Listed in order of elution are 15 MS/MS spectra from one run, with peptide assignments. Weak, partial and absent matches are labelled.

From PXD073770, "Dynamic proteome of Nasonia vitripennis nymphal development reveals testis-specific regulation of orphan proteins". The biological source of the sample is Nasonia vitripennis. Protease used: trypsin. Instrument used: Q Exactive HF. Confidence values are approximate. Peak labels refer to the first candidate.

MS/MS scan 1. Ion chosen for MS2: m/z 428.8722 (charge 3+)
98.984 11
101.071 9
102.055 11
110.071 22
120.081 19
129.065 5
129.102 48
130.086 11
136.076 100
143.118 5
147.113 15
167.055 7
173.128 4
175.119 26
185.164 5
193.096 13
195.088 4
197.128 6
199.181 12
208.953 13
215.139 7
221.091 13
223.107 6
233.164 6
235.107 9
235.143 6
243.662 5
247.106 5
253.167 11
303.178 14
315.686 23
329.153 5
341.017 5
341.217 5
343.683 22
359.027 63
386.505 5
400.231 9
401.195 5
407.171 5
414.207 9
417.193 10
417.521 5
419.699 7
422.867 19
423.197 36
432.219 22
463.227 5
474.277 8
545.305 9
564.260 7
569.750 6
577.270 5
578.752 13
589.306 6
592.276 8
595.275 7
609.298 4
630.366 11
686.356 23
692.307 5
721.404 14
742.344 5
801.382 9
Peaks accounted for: 175.119 y1 | 474.277 y4 | 589.306 y5 | 686.356 y6 | 343.683 y6++ | 801.382 y7 | 401.195 y7++ | 221.091 b2 | 400.231 y3-NH3 | 193.096 a2 | 422.867 prec-NH3+++ | 136.076 imm. Y | 423.197 prec-NH3+++ isotope
Peptide: YGYVDPDGNKR with an M+1 precursor
Probability correct: 0.99

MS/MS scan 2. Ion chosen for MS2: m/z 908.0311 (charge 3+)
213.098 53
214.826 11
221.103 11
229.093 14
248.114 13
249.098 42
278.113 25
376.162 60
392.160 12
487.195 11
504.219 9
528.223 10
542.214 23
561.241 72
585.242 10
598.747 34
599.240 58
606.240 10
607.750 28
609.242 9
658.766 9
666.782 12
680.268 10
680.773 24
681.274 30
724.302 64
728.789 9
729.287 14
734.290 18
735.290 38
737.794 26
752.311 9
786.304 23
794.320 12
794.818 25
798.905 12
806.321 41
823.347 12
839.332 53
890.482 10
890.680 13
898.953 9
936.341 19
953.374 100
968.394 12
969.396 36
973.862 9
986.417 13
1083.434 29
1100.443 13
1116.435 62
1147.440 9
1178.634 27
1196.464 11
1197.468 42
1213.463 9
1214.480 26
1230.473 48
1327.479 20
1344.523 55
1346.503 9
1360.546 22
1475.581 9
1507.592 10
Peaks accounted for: 213.098 y2 | 376.162 y3 | 504.219 y4 | 561.241 y5 | 724.302 y6 | 839.332 y7 | 953.374 y8 | 1116.435 y9 | 1230.473 y10 | 1344.523 y11 | 1507.592 y12 | 752.311 b6 | 823.347 b7 | 986.417 b8 | 1100.443 b9 | 1214.480 b10 | 607.750 b10++ | 487.195 y4-NH3 | 936.341 y8-NH3 | 1213.463 y10-NH3 | 1327.479 y11-NH3 | 248.114 b2-H2O | 249.098 b2-NH3 | 606.240 b5-NH3 | 734.290 b6-H2O | 735.290 b6-NH3 | 806.321 b7-NH3 | 968.394 b8-H2O | 969.396 b8-NH3 | 1083.434 b9-NH3 | 542.214 b9-NH3++ | 1197.468 b10-NH3 | 598.747 b10-H2O++ | 599.240 b10-NH3++ | 1360.546 b11-NH3 | 680.268 b11-H2O++ | 680.773 b11-NH3++ | 737.794 b12-NH3++ | 794.320 b13-H2O++ | 794.818 b13-NH3++ | 229.093 int NN | 278.113 int YN | 681.274 b11-NH3++ isotope
Peptide: QHYGHEAYNNYNNYNDYGQYGH with an M+1 precursor
Probability correct: 0.98

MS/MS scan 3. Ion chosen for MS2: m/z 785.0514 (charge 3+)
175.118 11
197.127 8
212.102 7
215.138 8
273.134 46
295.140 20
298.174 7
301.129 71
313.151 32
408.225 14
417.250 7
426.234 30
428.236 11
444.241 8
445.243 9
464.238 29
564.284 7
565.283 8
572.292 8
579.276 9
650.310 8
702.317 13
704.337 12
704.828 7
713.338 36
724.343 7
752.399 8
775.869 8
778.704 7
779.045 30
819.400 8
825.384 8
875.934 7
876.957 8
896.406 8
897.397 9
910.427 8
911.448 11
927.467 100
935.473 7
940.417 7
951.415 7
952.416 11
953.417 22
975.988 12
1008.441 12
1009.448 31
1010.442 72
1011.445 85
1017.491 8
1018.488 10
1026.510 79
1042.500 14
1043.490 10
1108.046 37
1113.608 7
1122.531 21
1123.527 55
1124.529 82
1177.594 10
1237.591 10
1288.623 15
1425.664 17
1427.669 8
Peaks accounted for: 175.118 y1 | 702.317 y5 | 927.467 y7 | 464.238 y7++ | 1042.500 y8 | 579.276 y9++ | 819.400 y13++ | 875.934 y14++ | 911.448 y15++ | 975.988 y16++ | 1026.510 y17++ | 1108.046 y18++ | 301.129 b2 | 1425.664 b12 | 713.338 b12++ | 910.427 y7-NH3 | 1017.491 y17-H2O++ | 1177.594 b10-H2O | 704.337 b12-H2O++ | 704.828 b12-NH3++ | 273.134 a2 | 778.704 prec-H2O+++ | 779.045 prec-NH3+++ | 212.102 int NP
Peptide: HYTEAILRNPDDPKYYSNR with an M+1 precursor
Probability correct: 0.99

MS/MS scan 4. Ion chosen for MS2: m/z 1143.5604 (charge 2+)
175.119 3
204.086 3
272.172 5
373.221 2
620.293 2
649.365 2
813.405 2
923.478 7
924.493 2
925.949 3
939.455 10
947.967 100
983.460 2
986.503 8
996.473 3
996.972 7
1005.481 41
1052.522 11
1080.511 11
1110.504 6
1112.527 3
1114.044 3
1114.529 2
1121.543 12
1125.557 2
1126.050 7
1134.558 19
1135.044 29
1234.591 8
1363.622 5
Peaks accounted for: 175.119 y1 | 272.172 y2 | 373.221 y3 | 649.365 y5 | 923.478 y7 | 1052.522 y8 | 947.967 y16++ | 1005.481 y17++ | 1234.591 b11 | 1363.622 b12 | 939.455 y16-NH3++ | 996.473 y17-H2O++ | 996.972 y17-NH3++ | 1134.558 prec-H2O++ | 1135.044 prec-NH3++
Peptide: YLN[+0.9840]GVNFPGRDEHHYITPR
Probability correct: 0.80

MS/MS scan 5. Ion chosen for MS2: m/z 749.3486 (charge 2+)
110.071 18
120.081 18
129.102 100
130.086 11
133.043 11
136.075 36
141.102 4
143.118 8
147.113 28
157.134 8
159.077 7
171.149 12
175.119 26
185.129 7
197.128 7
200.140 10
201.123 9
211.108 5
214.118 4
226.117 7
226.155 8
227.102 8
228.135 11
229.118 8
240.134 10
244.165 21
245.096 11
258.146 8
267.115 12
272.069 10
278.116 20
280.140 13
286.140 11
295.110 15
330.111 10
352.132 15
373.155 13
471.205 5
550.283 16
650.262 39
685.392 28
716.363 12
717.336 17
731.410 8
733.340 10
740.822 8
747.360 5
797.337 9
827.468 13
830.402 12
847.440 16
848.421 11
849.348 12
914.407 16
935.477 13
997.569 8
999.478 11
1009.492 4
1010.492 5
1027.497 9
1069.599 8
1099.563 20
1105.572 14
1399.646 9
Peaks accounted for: 278.116 y2 | 650.262 y5 | 797.337 y6 | 847.440 b7 | 830.402 b7-NH3 | 120.081 imm. F | 133.043 imm. C(cam)
Peptide: SKEQLNFPM[+15.9949]QC[+57.0215]V with an M+1 precursor
Probability correct: 0.55

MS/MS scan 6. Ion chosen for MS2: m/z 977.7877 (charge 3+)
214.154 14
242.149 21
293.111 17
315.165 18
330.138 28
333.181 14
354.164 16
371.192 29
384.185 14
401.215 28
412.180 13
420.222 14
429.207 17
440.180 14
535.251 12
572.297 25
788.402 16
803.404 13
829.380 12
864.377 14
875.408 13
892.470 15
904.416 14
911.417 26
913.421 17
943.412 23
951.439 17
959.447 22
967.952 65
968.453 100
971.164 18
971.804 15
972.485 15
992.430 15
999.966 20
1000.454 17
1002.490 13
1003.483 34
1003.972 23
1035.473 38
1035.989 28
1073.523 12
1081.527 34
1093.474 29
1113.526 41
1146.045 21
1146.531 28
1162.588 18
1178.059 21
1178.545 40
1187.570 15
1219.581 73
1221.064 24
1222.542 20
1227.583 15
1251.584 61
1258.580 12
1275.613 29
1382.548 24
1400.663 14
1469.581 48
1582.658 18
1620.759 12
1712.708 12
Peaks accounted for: 788.402 y8 | 999.966 y20++ | 1178.545 y23++ | 1275.613 y25++ | 1582.658 b14 | 572.297 y12-NH3++ | 1258.580 y13-NH3 | 1400.663 y15-NH3
Peptide: SMC[+57.0215]PPDIEVAC[+57.0215]HNAADSATISGPAESLK with an M+3 precursor
Probability correct: 0.45
Not ruled out: M[+15.9949]EAIAAEQHMASNKDPREMTEQELR (prob. 0.10)

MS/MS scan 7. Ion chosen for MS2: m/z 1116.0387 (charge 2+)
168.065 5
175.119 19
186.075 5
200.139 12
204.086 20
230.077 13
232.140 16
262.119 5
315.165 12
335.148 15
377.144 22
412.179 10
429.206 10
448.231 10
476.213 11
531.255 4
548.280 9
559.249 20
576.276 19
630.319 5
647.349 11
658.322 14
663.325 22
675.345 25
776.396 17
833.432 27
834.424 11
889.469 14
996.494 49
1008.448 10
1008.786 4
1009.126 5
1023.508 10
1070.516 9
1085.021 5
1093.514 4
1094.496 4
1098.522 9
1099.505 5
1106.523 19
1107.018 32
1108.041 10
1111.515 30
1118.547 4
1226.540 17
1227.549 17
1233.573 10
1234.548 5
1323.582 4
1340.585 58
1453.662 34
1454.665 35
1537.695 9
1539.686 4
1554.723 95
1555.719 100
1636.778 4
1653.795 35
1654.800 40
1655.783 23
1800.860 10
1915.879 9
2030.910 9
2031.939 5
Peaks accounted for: 175.119 y1 | 335.148 y2 | 448.231 y3 | 663.325 y5 | 833.432 y7 | 996.494 y8 | 1111.515 y9 | 1226.540 y10 | 1340.585 y11 | 1554.723 y13 | 1800.860 y15 | 200.139 b2 | 315.165 b3 | 429.206 b4 | 576.276 b5 | 675.345 b6 | 776.396 b7 | 889.469 b8 | 1118.547 b10 | 1233.573 b11 | 1453.662 b13 | 1653.795 b15 | 1093.514 y9-H2O | 1094.496 y9-NH3 | 1323.582 y11-NH3 | 1537.695 y13-NH3 | 1070.516 y18-H2O++ | 412.179 b4-NH3 | 559.249 b5-NH3 | 658.322 b6-NH3 | 1636.778 b15-NH3 | 548.280 a5 | 647.349 a6 | 1106.523 prec-NH3++ | 230.077 int DN | 262.119 int NF | 377.144 int DNF | 476.213 int DNFV | 1107.018 prec-NH3++ isotope | 1227.549 y10 isotope | 1454.665 b13 isotope | 1555.719 y13 isotope | 1654.800 b15 isotope
Peptide: AKDNFVTLNDDYGLSQIC[+57.0215]R with an M+2 precursor
Probability correct: 0.99

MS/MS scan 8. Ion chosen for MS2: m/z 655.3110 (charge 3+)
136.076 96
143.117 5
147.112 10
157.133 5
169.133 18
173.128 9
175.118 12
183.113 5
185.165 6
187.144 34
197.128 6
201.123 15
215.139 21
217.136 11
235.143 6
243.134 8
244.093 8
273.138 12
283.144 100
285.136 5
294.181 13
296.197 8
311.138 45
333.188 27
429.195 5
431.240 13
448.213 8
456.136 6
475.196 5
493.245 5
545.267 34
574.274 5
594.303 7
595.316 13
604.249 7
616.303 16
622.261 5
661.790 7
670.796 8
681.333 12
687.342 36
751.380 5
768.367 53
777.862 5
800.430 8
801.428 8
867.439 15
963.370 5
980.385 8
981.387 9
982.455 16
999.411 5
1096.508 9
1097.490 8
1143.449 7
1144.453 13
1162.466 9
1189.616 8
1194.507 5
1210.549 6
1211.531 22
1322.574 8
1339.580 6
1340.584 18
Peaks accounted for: 147.112 y1 | 294.181 y2 | 431.240 y3 | 594.303 y4 | 681.333 y5 | 768.367 y6 | 1211.531 y10 | 1340.584 y11 | 670.796 y11++ | 777.862 y13++ | 311.138 b2 | 867.439 b7 | 982.455 b8 | 1097.490 b9 | 1194.507 y10-NH3 | 1322.574 y11-H2O | 661.790 y11-H2O++ | 493.245 b4-H2O | 283.144 a2 | 173.128 int VT-CO | 183.113 int VT-H2O | 187.144 int TI-CO | 197.128 int TI-H2O | 201.123 int VT | 215.139 int TI | 243.134 int IE | 244.093 int EN | 285.136 int HF | 475.196 int SSYH | 136.076 imm. Y
Peptide: FYVTIENN[+0.9840]DVSSYHFK
Probability correct: 0.55
Not ruled out: FYVTIEN[+0.9840]NDVSSYHFK (prob. 0.45)

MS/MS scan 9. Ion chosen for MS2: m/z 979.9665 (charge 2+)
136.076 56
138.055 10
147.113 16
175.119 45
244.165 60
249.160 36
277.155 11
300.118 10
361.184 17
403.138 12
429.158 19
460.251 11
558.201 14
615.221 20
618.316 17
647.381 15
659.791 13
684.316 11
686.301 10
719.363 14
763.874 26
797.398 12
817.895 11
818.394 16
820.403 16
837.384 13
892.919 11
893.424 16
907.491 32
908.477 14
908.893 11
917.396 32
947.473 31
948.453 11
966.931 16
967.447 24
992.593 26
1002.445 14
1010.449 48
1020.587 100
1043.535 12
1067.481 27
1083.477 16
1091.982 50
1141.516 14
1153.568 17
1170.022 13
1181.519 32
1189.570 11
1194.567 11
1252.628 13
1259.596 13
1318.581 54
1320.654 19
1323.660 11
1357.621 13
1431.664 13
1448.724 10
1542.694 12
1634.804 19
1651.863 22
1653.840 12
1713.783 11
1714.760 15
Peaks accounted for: 147.113 y1 | 244.165 y2 | 818.394 y6 | 1259.596 y11 | 892.919 y16++ | 1252.628 b13 | 1713.783 b16 | 893.424 y16++ isotope
Peptide: TAPSGHFAGVVDLC[+57.0215]WDPK with an M+2 precursor
Probability correct: 0.40
Not ruled out: FGAC[+57.0215]SPTQRRQHAESAR (prob. 0.15)

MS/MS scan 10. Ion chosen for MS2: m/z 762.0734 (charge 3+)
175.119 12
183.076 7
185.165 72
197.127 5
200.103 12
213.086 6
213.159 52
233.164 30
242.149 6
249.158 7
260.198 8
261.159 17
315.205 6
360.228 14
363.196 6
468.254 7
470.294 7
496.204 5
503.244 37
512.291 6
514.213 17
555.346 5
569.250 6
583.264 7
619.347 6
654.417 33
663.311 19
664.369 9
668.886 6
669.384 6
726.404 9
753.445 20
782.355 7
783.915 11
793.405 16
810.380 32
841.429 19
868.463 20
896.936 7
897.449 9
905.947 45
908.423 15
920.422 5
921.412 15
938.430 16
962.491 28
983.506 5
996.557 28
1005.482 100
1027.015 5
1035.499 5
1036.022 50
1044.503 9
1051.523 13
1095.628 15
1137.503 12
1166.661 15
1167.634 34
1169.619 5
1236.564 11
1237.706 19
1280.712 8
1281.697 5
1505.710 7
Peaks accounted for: 175.119 y1 | 512.291 y4 | 868.463 y8 | 996.557 y9 | 1095.628 y10 | 1166.661 y11 | 1237.706 y12 | 619.347 y12++ | 668.886 y13++ | 726.404 y14++ | 783.915 y15++ | 841.429 y16++ | 905.947 y17++ | 962.491 y18++ | 1036.022 y19++ | 213.159 b2 | 360.228 b3 | 896.936 y17-H2O++ | 1027.015 y19-H2O++ | 185.165 a2 | 233.164 int IF-CO | 242.149 int VAA | 261.159 int IF | 669.384 y13++ isotope
Peptide: VIFLEDDDVAAVKDGALSIHR with an M+1 precursor
Probability correct: 0.99

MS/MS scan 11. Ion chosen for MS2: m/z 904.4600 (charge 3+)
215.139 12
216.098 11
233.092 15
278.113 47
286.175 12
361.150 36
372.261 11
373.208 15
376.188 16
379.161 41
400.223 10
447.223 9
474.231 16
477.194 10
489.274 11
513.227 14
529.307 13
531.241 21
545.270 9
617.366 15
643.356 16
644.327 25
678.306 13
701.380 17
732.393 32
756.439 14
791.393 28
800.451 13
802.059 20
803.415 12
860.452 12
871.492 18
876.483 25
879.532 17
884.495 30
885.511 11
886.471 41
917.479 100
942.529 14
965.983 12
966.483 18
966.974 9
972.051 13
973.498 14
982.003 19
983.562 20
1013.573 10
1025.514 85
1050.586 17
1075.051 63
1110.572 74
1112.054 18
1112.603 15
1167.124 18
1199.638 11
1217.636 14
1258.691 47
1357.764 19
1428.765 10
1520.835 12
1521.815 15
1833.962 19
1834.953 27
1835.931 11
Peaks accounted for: 373.208 y3 | 529.307 y4 | 643.356 y5 | 756.439 y6 | 884.495 y7 | 983.562 y8 | 1258.691 y10 | 1357.764 y11 | 1520.835 y12 | 1833.962 y15 | 917.479 y15++ | 982.003 y16++ | 1025.514 y17++ | 1075.051 y18++ | 1110.572 y19++ | 1167.124 y20++ | 1217.636 y21++ | 278.113 b2 | 379.161 b3 | 860.452 y14-NH3++ | 973.498 y16-NH3++ | 361.150 b3-H2O | 474.231 b4-H2O | 545.270 b5-H2O | 215.139 int TL | 216.098 int NT | 286.175 int TLA | 1834.953 y15 isotope
Peptide: YNTLAVSEPSEYVFQVQLNRPEK
Probability correct: 0.99

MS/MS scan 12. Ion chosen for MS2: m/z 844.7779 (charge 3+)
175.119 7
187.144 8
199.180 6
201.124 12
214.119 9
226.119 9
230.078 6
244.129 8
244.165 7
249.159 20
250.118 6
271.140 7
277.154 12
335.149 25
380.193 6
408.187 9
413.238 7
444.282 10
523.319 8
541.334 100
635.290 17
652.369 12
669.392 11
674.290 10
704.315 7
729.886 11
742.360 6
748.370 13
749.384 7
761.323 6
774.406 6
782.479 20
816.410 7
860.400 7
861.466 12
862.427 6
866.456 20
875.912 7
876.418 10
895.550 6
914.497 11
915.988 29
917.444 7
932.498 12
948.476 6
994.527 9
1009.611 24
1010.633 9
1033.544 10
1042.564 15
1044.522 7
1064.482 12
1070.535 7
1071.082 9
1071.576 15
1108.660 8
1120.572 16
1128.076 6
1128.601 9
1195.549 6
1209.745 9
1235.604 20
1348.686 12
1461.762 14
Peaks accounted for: 175.119 y1 | 335.149 y2 | 635.290 y5 | 748.370 y6 | 861.466 y7 | 932.498 y8 | 1033.544 y9 | 1120.572 y10 | 1235.604 y11 | 1348.686 y12 | 1461.762 y13 | 866.456 y16++ | 915.988 y17++ | 1042.564 y20++ | 1071.082 y21++ | 277.154 b2 | 914.497 y8-H2O | 249.159 a2 | 271.140 int VGN | 1071.576 y21++ isotope
Peptide: LYN[+0.9840]GPGVVGNVLIDSTAIIGKDC[+57.0215]R
Probability correct: 0.80
Not ruled out: LYNGPGVVGNVLIDSTAIIGKDC[+57.0215]R with an M+1 precursor (prob. 0.10)

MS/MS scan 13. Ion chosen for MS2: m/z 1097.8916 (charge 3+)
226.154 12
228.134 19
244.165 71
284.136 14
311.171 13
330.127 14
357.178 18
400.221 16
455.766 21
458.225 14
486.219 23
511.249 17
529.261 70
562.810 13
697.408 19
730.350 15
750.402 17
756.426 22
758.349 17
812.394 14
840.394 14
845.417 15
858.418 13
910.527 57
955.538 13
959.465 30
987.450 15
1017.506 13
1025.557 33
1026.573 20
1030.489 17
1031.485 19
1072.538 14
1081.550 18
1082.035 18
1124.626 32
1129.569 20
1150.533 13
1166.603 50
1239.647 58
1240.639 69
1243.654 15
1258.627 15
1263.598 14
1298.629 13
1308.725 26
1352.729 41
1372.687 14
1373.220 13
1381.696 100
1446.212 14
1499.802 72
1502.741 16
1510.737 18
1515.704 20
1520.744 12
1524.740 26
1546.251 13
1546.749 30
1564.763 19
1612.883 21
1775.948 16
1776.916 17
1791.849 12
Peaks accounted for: 244.165 y2 | 697.408 y6 | 910.527 y8 | 455.766 y8++ | 1025.557 y9 | 1124.626 y10 | 562.810 y10++ | 1239.647 y11 | 1352.729 y12 | 1499.802 y13 | 750.402 y13++ | 1612.883 y14 | 1775.948 y15 | 1081.550 y18++ | 1166.603 y20++ | 1381.696 y23++ | 1446.212 y24++ | 1510.737 y25++ | 1546.251 y26++ | 400.221 b4 | 529.261 b5 | 812.394 b7 | 959.465 b8 | 1129.569 b10 | 1258.627 b11 | 1515.704 b13 | 758.349 b13++ | 1791.849 b15 | 226.154 y2-H2O | 1072.538 y18-H2O++ | 1372.687 y23-H2O++ | 511.249 b5-H2O | 1017.506 b17-H2O++ | 330.127 int AEE | 458.225 int KAEE | 730.350 int PWFGIE | 1546.749 y26++ isotope
Peptide: AKAEEPWFGIEQEYIFLDVDGRPLGWPK with an M+1 precursor
Probability correct: 0.99

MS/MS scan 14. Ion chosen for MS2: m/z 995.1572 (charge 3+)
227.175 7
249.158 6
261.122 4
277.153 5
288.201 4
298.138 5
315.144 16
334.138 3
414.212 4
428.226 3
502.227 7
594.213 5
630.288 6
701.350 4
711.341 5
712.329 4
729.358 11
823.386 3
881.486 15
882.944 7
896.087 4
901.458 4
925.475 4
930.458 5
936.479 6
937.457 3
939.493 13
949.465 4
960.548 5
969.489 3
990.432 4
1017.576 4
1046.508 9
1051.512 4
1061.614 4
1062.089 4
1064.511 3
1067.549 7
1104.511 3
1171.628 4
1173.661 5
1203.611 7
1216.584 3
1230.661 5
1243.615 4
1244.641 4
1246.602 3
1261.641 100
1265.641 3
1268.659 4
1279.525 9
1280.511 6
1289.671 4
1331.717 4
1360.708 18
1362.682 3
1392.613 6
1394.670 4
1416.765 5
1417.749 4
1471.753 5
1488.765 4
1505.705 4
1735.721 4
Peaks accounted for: 990.432 y7 | 1279.525 y10 | 1392.613 y11 | 1505.705 y12 | 1046.508 y17++ | 227.175 b2
Peptide: LLAPYM[+15.9949]ADPQTLFIISSDFC[+57.0215]HWGQR with an M+1 precursor
Probability correct: 0.85

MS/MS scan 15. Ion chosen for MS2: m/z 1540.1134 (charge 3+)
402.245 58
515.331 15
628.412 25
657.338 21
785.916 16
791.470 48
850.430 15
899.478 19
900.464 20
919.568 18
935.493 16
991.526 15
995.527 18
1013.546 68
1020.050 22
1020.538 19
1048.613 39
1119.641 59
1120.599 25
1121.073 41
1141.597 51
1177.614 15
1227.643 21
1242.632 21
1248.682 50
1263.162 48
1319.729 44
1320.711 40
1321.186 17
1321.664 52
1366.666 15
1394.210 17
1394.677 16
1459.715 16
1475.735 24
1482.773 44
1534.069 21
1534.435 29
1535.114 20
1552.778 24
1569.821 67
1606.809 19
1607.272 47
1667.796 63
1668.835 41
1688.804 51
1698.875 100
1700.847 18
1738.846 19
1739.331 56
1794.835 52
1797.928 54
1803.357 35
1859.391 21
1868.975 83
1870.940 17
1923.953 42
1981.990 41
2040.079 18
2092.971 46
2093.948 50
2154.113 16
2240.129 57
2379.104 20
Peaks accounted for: 402.245 y3 | 515.331 y4 | 628.412 y5 | 791.470 y6 | 919.568 y7 | 1048.613 y8 | 1119.641 y9 | 1248.682 y10 | 1319.729 y11 | 1482.773 y12 | 1569.821 y13 | 1698.875 y14 | 1797.928 y15 | 899.478 y15++ | 1868.975 y16 | 991.526 y17++ | 1020.050 y18++ | 2240.129 y20 | 1120.599 y20++ | 1227.643 y22++ | 1263.162 y23++ | 1394.210 y25++ | 1475.735 y26++ | 1606.809 y28++ | 1738.846 y30++ | 1859.391 y32++ | 657.338 b6 | 900.464 b8 | 1013.546 b9 | 1141.597 b10 | 1552.778 b13 | 1667.796 b14 | 2092.971 b17 | 995.527 b9-H2O | 1366.666 b24-NH3++ | 1534.069 prec-NH3+++
Peptide: IESVEVDKLQTYFDYFDATISNGLAVESYAEAEKYLIQVR with an M+1 precursor
Probability correct: 0.80
Not ruled out: IESVEVDKLQTYFDYFDATISN[+0.9840]GLAVESYAEAEKYLIQVR (prob. 0.20)